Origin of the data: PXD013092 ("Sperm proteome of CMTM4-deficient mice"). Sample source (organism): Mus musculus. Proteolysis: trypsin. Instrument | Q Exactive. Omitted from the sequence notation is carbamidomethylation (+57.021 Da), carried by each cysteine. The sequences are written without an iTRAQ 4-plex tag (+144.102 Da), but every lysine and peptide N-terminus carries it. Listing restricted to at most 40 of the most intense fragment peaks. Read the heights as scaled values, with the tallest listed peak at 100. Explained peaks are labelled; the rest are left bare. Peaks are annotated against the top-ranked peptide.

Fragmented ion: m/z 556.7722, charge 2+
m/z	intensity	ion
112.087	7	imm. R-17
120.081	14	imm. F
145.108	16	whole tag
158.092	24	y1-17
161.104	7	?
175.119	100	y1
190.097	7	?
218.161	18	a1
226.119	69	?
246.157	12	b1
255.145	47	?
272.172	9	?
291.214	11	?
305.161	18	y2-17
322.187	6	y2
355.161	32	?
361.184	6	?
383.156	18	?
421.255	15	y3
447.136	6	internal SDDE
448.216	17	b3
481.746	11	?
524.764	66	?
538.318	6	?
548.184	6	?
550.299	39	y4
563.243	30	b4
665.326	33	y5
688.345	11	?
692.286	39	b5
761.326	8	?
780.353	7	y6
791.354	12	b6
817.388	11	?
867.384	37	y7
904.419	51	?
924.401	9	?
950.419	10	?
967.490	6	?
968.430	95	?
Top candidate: TSDDEVFR (confident, 99%)
Chemical formula: C44[13C]3H73N12[15N]O18
Error: +2.8 ppm
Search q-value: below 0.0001
Source protein: Carboxypeptidase D (Cpd, O89001)
Protein positions: 281-288
Measured neutral mass: 1111.530 Da
Residues the ladder does not order: none